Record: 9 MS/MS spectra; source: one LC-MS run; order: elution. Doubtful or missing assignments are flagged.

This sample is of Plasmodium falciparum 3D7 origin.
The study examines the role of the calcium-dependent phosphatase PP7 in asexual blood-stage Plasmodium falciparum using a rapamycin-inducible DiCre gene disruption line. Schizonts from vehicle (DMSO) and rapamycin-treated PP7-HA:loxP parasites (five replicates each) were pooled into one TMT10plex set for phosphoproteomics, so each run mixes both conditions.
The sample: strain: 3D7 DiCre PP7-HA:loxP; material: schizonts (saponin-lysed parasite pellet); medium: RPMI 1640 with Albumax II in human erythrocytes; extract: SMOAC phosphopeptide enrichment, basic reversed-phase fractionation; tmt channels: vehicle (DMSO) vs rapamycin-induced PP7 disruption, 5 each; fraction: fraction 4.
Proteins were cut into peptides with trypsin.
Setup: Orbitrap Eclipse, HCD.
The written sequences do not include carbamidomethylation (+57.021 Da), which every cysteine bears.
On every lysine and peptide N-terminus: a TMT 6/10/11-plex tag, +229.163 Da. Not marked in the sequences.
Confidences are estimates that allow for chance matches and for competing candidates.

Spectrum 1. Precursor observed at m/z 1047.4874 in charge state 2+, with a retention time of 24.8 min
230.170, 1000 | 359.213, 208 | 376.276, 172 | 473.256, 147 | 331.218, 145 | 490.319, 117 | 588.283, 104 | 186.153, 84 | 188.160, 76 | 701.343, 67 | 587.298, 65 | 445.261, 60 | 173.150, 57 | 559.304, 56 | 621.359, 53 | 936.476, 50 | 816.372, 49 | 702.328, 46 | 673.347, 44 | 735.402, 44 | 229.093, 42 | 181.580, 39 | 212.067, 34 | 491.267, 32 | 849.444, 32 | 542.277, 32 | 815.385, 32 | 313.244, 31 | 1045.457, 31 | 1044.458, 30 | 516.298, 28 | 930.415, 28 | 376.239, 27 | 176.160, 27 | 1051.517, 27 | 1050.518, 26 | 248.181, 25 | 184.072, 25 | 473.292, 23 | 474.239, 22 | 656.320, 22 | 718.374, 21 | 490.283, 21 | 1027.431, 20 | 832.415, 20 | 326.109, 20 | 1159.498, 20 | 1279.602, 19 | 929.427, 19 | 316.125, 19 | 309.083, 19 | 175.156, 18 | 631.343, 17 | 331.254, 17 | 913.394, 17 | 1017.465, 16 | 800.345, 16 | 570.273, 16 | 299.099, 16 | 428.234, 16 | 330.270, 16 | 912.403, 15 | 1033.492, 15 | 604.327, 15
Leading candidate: ENNNNNN[Deamidated]NSNNMNK (0.35) or ENNNNN[Deamidated]NNSNNMNK (0.25) or ENN[Deamidated]NNNNNSNNMNK (0.15) or ENNN[Deamidated]NNNNSNNMNK (0.10)
Positional isomers that this scan does not fully resolve.
Measured neutral mass: 2092.960 Da
Ions assigned for the leading candidate: y1 at 376.276 | y2 at 490.319 | y3 at 621.359 | y4 at 735.402 | y5 at 849.444 | y6 at 936.476 | y7 at 1050.518 | b1 at 359.213 | b2 at 473.256 | b3 at 587.298 | b4 at 701.343 | b5 at 815.385 | b6 at 929.427 | b7 at 1044.458 | y2-NH3 at 473.292 | y3-NH3 at 604.327 | y4-NH3 at 718.374 | y5-NH3 at 832.415 | y7-NH3 at 1033.492 | b3-NH3 at 570.273 | b6-NH3 at 912.403 | b7-NH3 at 1027.431 | a1 at 331.218 | a2 at 445.261 | a3 at 559.304 | a4 at 673.347 | NN internal at 229.093 | NSN internal at 316.125 | cleaved tag at 230.170 | b7 13C at 1045.457 | y7 13C at 1051.517

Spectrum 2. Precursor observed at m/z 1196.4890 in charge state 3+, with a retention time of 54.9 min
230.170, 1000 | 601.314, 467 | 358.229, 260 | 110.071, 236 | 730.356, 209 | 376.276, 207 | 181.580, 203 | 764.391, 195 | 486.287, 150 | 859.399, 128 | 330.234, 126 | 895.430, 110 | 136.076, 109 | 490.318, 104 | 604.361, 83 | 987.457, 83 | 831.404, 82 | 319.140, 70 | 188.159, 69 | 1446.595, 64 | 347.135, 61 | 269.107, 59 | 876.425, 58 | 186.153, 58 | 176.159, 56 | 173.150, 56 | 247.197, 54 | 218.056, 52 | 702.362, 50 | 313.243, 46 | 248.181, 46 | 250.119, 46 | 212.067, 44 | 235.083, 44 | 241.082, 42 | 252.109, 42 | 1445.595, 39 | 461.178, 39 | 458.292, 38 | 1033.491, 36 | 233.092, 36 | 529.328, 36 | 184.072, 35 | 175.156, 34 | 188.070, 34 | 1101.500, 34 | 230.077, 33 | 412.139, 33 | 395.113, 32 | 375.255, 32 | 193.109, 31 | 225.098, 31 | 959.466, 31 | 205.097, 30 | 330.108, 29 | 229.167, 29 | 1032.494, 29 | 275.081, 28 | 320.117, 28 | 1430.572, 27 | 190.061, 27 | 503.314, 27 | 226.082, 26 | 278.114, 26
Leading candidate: QQDEEQNNDDINSYNY[Phospho]CNHMCNNK at M+2 (0.40) or QQDEEQNNDDINS[Phospho]YNYCNHMCNNK at M+2 (0.30) or QQDEEQNNDDINSY[Phospho]NYCNHMCNNK at M+2 (0.25)
Positional isomers that this scan does not fully resolve.
Measured neutral mass: 3586.445 Da (M+2 peak)
Ions assigned for the leading candidate: y1 at 376.276 | y2 at 490.318 | y3 at 604.361 | y4 at 764.391 | y5 at 895.430 | y6 at 1032.494 | b1 at 358.229 | b2 at 486.287 | b3 at 601.314 | b4 at 730.356 | b5 at 859.399 | b6 at 987.457 | b7 at 1101.500 | b10 at 1445.595 | a1 at 330.234 | a2 at 458.292 | a4 at 702.362 | a5 at 831.404 | a6 at 959.466 | ND internal at 230.077 | YN-CO internal at 250.119 | NH internal at 252.109 | HM internal at 269.107 | CN internal at 275.081 | YN internal at 278.114 | CNH internal at 412.139 | immonium H at 110.071 | immonium Y at 136.076 | cleaved tag at 230.170 | y6 13C at 1033.491 | b10 13C at 1446.595

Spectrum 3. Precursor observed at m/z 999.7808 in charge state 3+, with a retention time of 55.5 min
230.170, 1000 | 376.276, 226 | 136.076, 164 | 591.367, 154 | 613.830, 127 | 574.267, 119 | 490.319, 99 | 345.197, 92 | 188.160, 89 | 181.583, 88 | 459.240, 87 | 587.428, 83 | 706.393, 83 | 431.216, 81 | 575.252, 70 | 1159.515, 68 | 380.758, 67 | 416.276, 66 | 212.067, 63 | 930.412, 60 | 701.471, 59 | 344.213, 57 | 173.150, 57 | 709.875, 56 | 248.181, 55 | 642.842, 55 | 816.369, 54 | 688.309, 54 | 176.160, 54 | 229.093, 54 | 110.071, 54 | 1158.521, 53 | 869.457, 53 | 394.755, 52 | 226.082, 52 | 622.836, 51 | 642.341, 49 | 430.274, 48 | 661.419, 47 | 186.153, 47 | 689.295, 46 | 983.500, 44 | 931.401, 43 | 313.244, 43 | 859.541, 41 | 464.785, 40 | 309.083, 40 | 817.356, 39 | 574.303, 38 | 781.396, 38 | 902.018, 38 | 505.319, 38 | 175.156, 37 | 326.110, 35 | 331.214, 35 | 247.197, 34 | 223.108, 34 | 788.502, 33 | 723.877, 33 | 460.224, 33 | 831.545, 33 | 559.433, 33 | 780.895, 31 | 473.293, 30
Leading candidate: KNSAS[Phospho]SNDGY[Phospho]NEQNYDTNK at M+1 (0.85) or KNSASS[Phospho]NDGY[Phospho]NEQNYDTNK at M+1 (0.05) or KNSAS[Phospho]S[Phospho]NDGYNEQNYDTNK at M+1 (0.05)
Positional isomers that this scan does not fully resolve.
Bond coverage: 10 of 18
Measured neutral mass: 2996.321 Da (M+1 peak)
Ions assigned for the leading candidate: y1 at 376.276 | y2 at 490.319 | y3 at 591.367 | y4 at 706.393 | y5 at 869.457 | y6 at 983.500 | b1 at 587.428 | b2 at 701.471 | b3 at 788.502 | b3++ at 394.755 | b4 at 859.541 | b4++ at 430.274 | y2-NH3 at 473.293 | b5-H3PO4++ at 464.785 | b8-H3PO4++ at 622.836 | a1 at 559.433 | a4 at 831.545 | immonium Y at 136.076 | cleaved tag at 230.170

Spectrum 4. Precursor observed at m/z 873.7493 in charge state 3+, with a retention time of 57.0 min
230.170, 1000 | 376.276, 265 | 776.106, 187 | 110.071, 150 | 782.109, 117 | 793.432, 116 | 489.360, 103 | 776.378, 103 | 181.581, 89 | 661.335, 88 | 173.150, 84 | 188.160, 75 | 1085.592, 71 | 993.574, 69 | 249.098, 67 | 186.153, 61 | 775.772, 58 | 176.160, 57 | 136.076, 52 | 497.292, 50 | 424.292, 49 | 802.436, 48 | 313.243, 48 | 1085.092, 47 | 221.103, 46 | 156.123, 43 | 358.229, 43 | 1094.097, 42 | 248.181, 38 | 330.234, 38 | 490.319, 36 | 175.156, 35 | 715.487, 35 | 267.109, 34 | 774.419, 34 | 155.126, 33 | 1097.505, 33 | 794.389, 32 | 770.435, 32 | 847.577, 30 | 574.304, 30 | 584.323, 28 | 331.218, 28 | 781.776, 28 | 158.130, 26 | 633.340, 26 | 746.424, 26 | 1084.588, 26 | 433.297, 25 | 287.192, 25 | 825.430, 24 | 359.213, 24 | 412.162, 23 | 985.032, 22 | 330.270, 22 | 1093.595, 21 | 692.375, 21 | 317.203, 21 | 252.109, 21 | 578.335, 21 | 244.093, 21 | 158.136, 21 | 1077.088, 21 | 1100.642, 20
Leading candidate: QKYDS[Phospho]YS[Phospho]S[Phospho]DNKK (0.10) or QKYDSY[Phospho]S[Phospho]S[Phospho]DNKK (0.10) or QKYDS[Phospho]Y[Phospho]SS[Phospho]DNKK (0.05) or QKYDS[Phospho]Y[Phospho]S[Phospho]SDNKK (0.05)
Positional isomers that this scan does not fully resolve.
Measured neutral mass: 2618.226 Da
Ions assigned for the leading candidate: y1 at 376.276 | y3 at 847.577 | y3++ at 424.292 | b1 at 358.229 | b2 at 715.487 | b4 at 993.574 | b4++ at 497.292 | a1 at 330.234 | immonium Y at 136.076 | cleaved tag at 230.170

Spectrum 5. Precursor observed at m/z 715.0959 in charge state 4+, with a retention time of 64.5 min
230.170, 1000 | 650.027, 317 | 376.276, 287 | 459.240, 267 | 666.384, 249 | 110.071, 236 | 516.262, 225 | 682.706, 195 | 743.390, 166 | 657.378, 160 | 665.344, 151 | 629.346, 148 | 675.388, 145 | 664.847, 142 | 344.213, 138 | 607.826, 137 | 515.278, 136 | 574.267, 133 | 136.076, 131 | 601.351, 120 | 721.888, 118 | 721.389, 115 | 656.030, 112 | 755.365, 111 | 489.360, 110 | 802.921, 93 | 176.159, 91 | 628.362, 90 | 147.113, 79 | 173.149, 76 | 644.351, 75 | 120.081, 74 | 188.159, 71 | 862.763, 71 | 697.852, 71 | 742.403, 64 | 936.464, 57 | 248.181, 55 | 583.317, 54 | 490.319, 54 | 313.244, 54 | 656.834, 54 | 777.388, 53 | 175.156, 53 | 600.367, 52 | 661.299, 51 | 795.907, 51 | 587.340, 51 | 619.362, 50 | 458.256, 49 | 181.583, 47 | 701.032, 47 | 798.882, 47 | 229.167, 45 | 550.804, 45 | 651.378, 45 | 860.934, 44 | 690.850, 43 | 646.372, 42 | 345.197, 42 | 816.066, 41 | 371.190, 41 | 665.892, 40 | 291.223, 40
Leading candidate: NN[Deamidated]GINIS[Phospho]NDYLNNTSHRENK at M+1 (0.70) or N[Deamidated]NGINIS[Phospho]NDYLNNTSHRENK at M+1 (0.15)
Measured neutral mass: 2856.354 Da (M+1 peak)
Ions assigned for the leading candidate: y1 at 376.276 | y2 at 490.319 | y3 at 619.362 | y7++ at 550.804 | y8++ at 607.826 | y9++ at 664.847 | y10++ at 721.389 | y11++ at 802.921 | b1 at 344.213 | b2 at 459.240 | b3 at 516.262 | b4 at 629.346 | b5 at 743.390 | y3-H2O at 601.351 | immonium H at 110.071 | immonium Y at 136.076 | cleaved tag at 230.170 | y9++ 13C at 665.344 | y10++ 13C at 721.888

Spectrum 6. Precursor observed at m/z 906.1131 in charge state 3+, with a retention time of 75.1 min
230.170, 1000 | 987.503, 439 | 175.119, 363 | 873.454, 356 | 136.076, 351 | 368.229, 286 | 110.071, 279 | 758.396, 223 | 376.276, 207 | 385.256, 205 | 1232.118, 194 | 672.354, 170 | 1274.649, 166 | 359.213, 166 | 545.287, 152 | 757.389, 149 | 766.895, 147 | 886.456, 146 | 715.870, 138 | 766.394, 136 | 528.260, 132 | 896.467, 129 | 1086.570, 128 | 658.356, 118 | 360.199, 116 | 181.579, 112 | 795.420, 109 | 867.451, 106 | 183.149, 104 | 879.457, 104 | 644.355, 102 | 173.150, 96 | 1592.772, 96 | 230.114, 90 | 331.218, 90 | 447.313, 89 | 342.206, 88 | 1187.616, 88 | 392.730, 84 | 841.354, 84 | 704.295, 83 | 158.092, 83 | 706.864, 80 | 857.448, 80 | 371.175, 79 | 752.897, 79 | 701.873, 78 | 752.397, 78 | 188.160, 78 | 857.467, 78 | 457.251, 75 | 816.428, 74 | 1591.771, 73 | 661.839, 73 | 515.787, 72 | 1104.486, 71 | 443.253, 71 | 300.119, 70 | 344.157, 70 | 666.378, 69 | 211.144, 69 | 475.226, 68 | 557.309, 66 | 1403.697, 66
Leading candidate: EVS[Phospho]RETISTESTVTQNVCPLR at M+1 (0.90) or EVSRET[Phospho]ISTESTVTQNVCPLR at M+1 (0.05)
Positional isomers that this scan does not fully resolve.
Bond coverage: 13 of 20
Measured neutral mass: 2715.317 Da (M+1 peak)
Ions assigned for the leading candidate: y1 at 175.119 | y3 at 385.256 | y4 at 545.287 | y5 at 644.355 | y6 at 758.396 | y7 at 886.456 | y8 at 987.503 | y9 at 1086.570 | y10 at 1187.616 | y11 at 1274.649 | y12 at 1403.697 | y14 at 1591.771 | b1 at 359.213 | y1-NH3 at 158.092 | y3-NH3 at 368.229 | y4-NH3 at 528.260 | b4-H3PO4++ at 342.206 | b6-H3PO4++ at 457.251 | b8-H3PO4++ at 557.309 | b10-H3PO4++ at 672.354 | b11-H3PO4++ at 715.870 | b12-H3PO4++ at 766.394 | a1 at 331.218 | TQN internal at 344.157 | CPL internal at 371.175 | cleaved tag at 230.170 | b12-H3PO4++ 13C at 766.895 | y14 13C at 1592.772

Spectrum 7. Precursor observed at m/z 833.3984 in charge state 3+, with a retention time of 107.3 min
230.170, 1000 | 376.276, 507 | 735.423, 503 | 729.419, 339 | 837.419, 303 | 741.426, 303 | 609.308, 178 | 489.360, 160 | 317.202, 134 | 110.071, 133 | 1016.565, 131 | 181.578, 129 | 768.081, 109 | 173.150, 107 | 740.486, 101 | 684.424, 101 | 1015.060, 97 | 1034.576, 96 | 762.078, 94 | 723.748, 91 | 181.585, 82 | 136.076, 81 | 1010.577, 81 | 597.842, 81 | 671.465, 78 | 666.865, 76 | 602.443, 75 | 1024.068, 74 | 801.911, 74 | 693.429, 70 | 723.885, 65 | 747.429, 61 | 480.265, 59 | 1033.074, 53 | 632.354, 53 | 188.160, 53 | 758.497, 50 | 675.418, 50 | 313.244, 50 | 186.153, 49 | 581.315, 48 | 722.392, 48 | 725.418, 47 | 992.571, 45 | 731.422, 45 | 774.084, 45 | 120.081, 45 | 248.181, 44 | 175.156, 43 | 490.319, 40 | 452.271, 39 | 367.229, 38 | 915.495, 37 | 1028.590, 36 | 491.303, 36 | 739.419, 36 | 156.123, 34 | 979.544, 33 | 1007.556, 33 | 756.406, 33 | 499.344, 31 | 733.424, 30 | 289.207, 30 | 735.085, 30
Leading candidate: SYELDKS[Phospho]S[Phospho]NSS[Phospho]IIK (0.80) or SYELDKS[Phospho]S[Phospho]NS[Phospho]SIIK (0.10) or SYELDKS[Phospho]SNS[Phospho]S[Phospho]IIK (0.05)
Positional isomers that this scan does not fully resolve.
Measured neutral mass: 2497.173 Da
Ions assigned for the leading candidate: y1 at 376.276 | y2 at 489.360 | y3 at 602.443 | b1 at 317.202 | b2 at 480.265 | b3 at 609.308 | b4 at 722.392 | b5 at 837.419 | b6++ at 597.842 | y4-H3PO4 at 671.465 | y5-H3PO4 at 758.497 | b7-H3PO4++ at 632.354 | a1 at 289.207 | a2 at 452.271 | a3 at 581.315 | immonium Y at 136.076 | cleaved tag at 230.170

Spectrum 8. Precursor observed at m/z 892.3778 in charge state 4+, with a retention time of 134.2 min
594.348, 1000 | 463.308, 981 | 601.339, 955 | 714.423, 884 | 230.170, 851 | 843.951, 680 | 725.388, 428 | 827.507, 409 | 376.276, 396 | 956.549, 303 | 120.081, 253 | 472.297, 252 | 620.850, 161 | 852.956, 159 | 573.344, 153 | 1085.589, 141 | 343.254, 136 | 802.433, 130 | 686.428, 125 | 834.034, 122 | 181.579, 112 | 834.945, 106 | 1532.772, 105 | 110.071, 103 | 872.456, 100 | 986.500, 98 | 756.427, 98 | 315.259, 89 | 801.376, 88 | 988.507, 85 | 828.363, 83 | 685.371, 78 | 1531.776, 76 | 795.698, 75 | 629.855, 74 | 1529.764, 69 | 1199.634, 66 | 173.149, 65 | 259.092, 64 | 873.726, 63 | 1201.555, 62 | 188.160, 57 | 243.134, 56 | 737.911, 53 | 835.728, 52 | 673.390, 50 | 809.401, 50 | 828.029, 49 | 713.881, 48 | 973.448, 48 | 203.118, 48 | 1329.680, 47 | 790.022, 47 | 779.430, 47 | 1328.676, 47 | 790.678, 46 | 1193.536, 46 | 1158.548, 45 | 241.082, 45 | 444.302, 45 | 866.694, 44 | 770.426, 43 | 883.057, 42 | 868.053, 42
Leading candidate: LEEIIEENES[Phospho]HT[Phospho]ERT[Phospho]EGDNFMMSK (0.90)
Bond coverage: 16 of 23
Measured neutral mass: 3565.482 Da
Ions assigned: y1 at 376.276 | y2 at 463.308 | y3 at 594.348 | y4 at 725.388 | y5 at 872.456 | y6 at 986.500 | y8 at 1158.548 | b1 at 343.254 | b2 at 472.297 | b3 at 601.339 | b4 at 714.423 | b5 at 827.507 | b6 at 956.549 | b7 at 1085.589 | b8 at 1199.634 | b9 at 1328.676 | a1 at 315.259 | a2 at 444.302 | a3 at 573.344 | a4 at 686.428 | EE-H2O internal at 241.082 | EI internal at 243.134 | EE internal at 259.092 | immonium H at 110.071 | immonium F at 120.081 | cleaved tag at 230.170 | b9 13C at 1329.680

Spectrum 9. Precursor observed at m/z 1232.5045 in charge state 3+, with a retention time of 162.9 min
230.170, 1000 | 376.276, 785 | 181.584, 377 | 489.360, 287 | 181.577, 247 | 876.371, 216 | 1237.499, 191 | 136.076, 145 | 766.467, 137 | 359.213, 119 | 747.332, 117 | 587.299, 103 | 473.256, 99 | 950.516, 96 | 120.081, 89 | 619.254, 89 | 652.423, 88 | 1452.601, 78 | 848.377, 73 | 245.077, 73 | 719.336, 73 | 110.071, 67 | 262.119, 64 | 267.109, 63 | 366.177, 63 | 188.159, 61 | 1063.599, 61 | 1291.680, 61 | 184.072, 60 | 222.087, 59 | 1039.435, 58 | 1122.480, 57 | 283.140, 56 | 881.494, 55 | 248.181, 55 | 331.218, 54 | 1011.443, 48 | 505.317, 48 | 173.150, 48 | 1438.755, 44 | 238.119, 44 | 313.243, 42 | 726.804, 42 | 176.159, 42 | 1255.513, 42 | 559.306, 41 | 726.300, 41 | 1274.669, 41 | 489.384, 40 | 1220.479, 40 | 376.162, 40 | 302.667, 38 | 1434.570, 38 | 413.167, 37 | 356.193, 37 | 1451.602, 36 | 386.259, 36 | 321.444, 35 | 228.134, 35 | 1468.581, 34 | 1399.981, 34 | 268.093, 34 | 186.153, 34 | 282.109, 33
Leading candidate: ENNCEYT[Phospho]DVDETS[Phospho]NVFNNLS[Phospho]DNYIK (0.55) or ENNCEYT[Phospho]DVDET[Phospho]SNVFNNLS[Phospho]DNYIK (0.40)
Positional isomers that this scan does not fully resolve.
Measured neutral mass: 3694.492 Da
Ions assigned for the leading candidate: y1 at 376.276 | y2 at 489.360 | y3 at 652.423 | y4 at 766.467 | y5 at 881.494 | b1 at 359.213 | b2 at 473.256 | b3 at 587.299 | b4 at 747.332 | b5 at 876.371 | b6 at 1039.435 | y6-H3PO4 at 950.516 | y7-H3PO4 at 1063.599 | y9-H3PO4 at 1291.680 | y10-H3PO4 at 1438.755 | b7-H3PO4 at 1122.480 | b8-H3PO4 at 1237.499 | b10-H3PO4 at 1451.602 | a1 at 331.218 | a3 at 559.306 | a4 at 719.336 | a5 at 848.377 | a6 at 1011.443 | NL internal at 228.134 | DE internal at 245.077 | FN internal at 262.119 | FNN internal at 376.162 | immonium F at 120.081 | immonium Y at 136.076 | cleaved tag at 230.170